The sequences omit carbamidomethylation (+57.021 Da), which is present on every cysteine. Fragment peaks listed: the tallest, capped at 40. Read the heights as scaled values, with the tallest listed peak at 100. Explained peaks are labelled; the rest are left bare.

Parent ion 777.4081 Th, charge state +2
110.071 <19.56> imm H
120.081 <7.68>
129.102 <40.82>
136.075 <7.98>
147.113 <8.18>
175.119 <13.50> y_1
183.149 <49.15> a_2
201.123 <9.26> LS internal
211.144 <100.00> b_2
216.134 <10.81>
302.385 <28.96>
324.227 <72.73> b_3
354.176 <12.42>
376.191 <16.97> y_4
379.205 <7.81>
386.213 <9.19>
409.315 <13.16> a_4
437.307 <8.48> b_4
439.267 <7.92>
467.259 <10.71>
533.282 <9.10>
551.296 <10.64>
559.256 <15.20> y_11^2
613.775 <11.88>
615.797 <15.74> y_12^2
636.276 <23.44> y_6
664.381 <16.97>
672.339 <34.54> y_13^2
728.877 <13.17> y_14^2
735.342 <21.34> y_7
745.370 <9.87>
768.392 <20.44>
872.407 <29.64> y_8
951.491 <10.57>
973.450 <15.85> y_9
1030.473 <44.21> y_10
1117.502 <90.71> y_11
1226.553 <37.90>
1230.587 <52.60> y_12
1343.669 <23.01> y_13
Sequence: PLLLSGTHVMEGSGR [confident]
Molecular formula: C66H112N20O21S
Explained intensity: 71%
Bonds covered: 11 of 14
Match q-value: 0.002
Precursor neutral mass: 1552.802 Da
Order not fixed by the main ion series: M10-E11, G12-G14

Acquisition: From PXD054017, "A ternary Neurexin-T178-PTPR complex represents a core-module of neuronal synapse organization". Organisms in this study: Mus musculus and Rattus norvegicus. Sample details: material: brain membrane fraction; treatment: none (input membranes); method: Q Exactive HF-X, HCD top25. The protein sample was treated with trypsin for digestion. The method of fragmentation was HCD.